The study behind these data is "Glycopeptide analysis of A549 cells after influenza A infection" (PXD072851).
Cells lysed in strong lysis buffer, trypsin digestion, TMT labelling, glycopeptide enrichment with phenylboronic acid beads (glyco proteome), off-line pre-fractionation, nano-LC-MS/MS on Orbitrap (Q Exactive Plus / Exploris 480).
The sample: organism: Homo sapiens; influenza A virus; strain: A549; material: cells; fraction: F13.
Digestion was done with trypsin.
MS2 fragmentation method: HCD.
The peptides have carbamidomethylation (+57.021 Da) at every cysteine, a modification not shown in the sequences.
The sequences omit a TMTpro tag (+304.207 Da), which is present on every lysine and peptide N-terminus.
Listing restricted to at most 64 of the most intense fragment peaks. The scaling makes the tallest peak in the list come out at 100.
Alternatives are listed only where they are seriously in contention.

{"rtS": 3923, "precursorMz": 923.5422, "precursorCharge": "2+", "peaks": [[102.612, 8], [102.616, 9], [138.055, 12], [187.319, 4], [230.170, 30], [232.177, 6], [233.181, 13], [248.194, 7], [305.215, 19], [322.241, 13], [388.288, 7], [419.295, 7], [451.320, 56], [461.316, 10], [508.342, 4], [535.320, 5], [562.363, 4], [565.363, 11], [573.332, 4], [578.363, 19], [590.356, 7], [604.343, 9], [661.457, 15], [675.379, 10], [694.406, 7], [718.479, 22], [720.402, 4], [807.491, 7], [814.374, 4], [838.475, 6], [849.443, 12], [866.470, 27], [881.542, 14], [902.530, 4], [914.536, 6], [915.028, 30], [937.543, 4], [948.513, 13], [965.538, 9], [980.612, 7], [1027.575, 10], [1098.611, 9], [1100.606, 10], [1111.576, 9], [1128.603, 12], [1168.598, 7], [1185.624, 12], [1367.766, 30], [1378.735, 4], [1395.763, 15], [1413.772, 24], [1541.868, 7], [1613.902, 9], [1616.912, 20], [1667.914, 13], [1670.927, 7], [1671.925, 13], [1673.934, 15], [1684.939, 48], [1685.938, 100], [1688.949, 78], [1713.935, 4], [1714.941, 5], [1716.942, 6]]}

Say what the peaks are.
* 451.32 = y1+ +K
* 661.46 = y3+ +PI
* 718.48 = y4+ +G
* 881.54 = y5+ +Y
* 980.61 = y6+ +V
* 461.32 = b1+ +R
* 590.36 = b2+ +E
* 866.47 = b4+ +FE
* 965.54 = b5+ +V
* 1128.60 = b6+ +Y
* 1185.62 = b7+ +G
* 1395.76 = b9+ +PI
* 1367.77 = y9-H2O+
* 573.33 = b2-NH3+
* 720.40 = b3-NH3+
* 849.44 = b4-NH3+
* 948.51 = b5-NH3+
* 1111.58 = b6-NH3+
* 1168.60 = b7-NH3+
* 1378.74 = b9-NH3+
* 562.36 = a2+
* 838.48 = a4+
* 937.54 = a5+
* 1100.61 = a6+
* 914.54 = p-H2O++
* 915.03 = p-NH3++
* 305.22 = tag ion

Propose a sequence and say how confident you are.
REFEVYGPIK
Conf.: high